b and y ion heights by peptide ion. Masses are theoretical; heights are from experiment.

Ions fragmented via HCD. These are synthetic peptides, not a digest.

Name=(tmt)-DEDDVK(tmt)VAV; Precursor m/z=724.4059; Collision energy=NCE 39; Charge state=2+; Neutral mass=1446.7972
M/Z        I(rel)     Ion
--------------------------------
118.086    0.01       y1
189.123    0.01       y2
345.197    0.32       b1
474.240    0.13       b2
580.814    0.31       b6++
589.267    0.41       b3
630.348    0.13       b7++
645.450    0.15       y4
665.866    0.09       b8++
704.294    1.00       b4
744.518    0.11       y5
803.362    0.18       b5
859.545    0.05       y6

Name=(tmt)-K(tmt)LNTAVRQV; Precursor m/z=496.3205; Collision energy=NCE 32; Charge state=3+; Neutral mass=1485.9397
M/Z        I(rel)     Ion
--------------------------------
118.086    0.08       y1
246.145    0.08       y2
294.218    0.33       b1++
350.760    0.21       b2++
402.246    0.04       y3
407.781    0.42       b3++
458.305    0.46       b4++
493.824    1.00       b5++
501.314    0.12       y4
543.358    0.67       b6++
572.352    0.17       y5
673.399    0.29       y6
787.442    0.12       y7
900.526    0.17       y8

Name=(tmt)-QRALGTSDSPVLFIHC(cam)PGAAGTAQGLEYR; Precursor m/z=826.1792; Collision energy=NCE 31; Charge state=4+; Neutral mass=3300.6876
M/Z        I(rel)     Ion
--------------------------------
120.081    0.09       imm F
175.119    0.03       y1
338.182    0.05       y2
529.793    0.24       b8++
573.309    0.10       b9++
618.014    0.20       b15+++
637.330    0.08       y5
645.826    0.13       y13++
671.370    0.70       b11++
722.716    0.06       b18+++
725.841    0.09       y14++
727.912    0.65       b12++
746.395    0.10       b19+++
765.389    0.05       y6
770.074    0.06       b20+++
789.081    0.04       b21+++
794.370    0.09       y15++
801.446    0.80       b13++
822.764    0.02       b22+++
836.426    0.06       y7
857.988    0.49       b14++
889.129    0.02       b24+++
926.518    0.10       b15++
937.474    0.05       y8
980.989    0.03       y18++
994.495    0.16       y9
1006.533   0.05       b16++
1058.579   0.05       b8
1065.532   0.14       y10
1122.565   0.04       y21++
1136.569   0.06       y11
1145.611   0.02       b9
1193.591   0.09       y12
1290.644   1.00       y13
1450.674   0.17       y14
1587.733   0.06       y15
1714.969   0.02       b14

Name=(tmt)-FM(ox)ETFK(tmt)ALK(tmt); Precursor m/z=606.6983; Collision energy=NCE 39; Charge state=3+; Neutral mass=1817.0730
M/Z        I(rel)     Ion
--------------------------------
376.276    1.00       y1
377.239    0.69       b1
459.331    0.30       y4++
489.360    0.48       y2
524.274    0.05       b2
532.865    0.79       y5++
560.397    0.78       y3
583.389    0.91       y6++
629.849    0.15       b6++
647.910    0.58       y7++
653.317    0.09       b3
665.367    0.11       b7++
721.428    0.18       y8++
721.910    0.20       b8++
917.655    0.09       y4
1441.849   0.14       y8

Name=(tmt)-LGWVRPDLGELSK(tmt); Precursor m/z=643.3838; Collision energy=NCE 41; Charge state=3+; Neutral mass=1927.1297
M/Z        I(rel)     Ion
--------------------------------
343.254    0.24       b1
376.276    0.34       y1
400.276    0.21       b2
421.266    0.23       b5++
463.308    0.47       y2
527.306    1.00       b7++
576.392    0.39       y3
583.848    0.04       b8++
586.355    0.51       b3
612.359    0.06       b9++
622.364    0.02       y9++
676.880    0.22       b10++
685.423    0.30       b4
705.434    0.11       y4
733.422    0.06       b11++
762.456    0.34       y5
764.938    0.05       y11++
776.938    0.06       b12++
793.449    0.25       y12++
875.540    0.47       y6
990.567    0.06       y7
1053.604   0.10       b7
1087.620   0.30       y8
1352.752   0.08       b10

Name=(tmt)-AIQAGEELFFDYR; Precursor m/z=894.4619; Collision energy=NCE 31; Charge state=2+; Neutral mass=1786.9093
M/Z        I(rel)     Ion
--------------------------------
175.119    0.11       y1
301.207    0.17       b1
338.182    1.00       y2
414.291    0.17       b2
453.209    0.02       y3
542.350    0.17       b3
600.278    0.02       y4
613.387    0.11       b4
670.409    0.04       b5
747.346    0.02       y5
799.451    0.08       b6
860.430    0.06       y6
928.494    0.15       b7
989.473    0.04       y7
1041.578   0.14       b8
1175.537   0.09       y9
1188.646   0.08       b9
1246.574   0.10       y10
1335.715   0.03       b10
1374.632   0.10       y11
1450.742   0.37       b11
1487.717   0.09       y12
1613.805   0.03       b12

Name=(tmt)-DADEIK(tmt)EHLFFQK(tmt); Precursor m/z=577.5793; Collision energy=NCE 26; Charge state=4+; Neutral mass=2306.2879
M/Z        I(rel)     Ion
--------------------------------
252.671    0.02       y2++
326.205    0.10       y3++
376.276    0.21       y1
399.739    0.06       y4++
456.281    0.08       y5++
466.254    0.75       b8+++
503.949    1.00       b9+++
524.811    0.04       y6++
531.261    0.10       b3
550.004    0.04       y9+++
552.971    0.79       b10+++
565.827    0.09       b6++
593.019    0.20       y10+++
601.994    0.30       b11+++
630.348    0.36       b7++
631.361    0.07       y11+++
644.680    0.16       b12+++
651.403    0.61       y3
655.040    0.02       y12+++
660.304    0.05       b4
698.877    0.49       b8++
755.419    0.15       b9++
798.471    0.50       y4
828.953    0.06       b10++
902.488    0.03       b11++
911.555    0.08       y5

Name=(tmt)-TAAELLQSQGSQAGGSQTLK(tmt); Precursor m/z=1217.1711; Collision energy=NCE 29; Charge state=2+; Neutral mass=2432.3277
M/Z        I(rel)     Ion
--------------------------------
331.218    0.25       b1
376.276    0.88       y1
402.255    0.25       b2
473.292    0.38       b3
489.360    0.25       y2
590.407    0.25       y3
602.335    0.88       b4
603.338    0.12       y10++
715.419    1.00       b5
718.466    0.12       y4
805.498    0.12       y5
828.503    0.88       b6
862.520    0.25       y6
919.541    0.62       y7
956.561    0.75       b7
990.578    0.50       y8
1043.593   0.25       b8
1118.637   0.25       y9
1171.652   0.25       b9
1205.669   0.12       y10
1228.673   0.12       b10
1262.690   0.62       y11
1315.706   0.12       b11
1390.749   0.25       y12
1443.764   0.12       b12
1477.781   0.50       y13
1514.801   0.25       b13
1605.839   0.38       y14
1718.923   0.25       y15

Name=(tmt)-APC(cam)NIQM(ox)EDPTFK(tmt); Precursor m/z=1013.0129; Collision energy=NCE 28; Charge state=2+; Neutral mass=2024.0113
M/Z        I(rel)     Ion
--------------------------------
301.207    0.48       b1
376.276    0.22       y1
398.260    0.01       b2
523.344    0.09       y2
558.291    0.03       b3
624.392    0.02       y3
672.334    0.06       b4
721.445    1.00       y4
785.418    0.08       b5
836.472    0.06       y5
862.913    0.15       y12++
913.476    0.05       b6
965.514    0.03       y6
1112.550   0.02       y7
1189.554   0.01       b8
1240.608   0.13       y8
1304.581   0.11       b9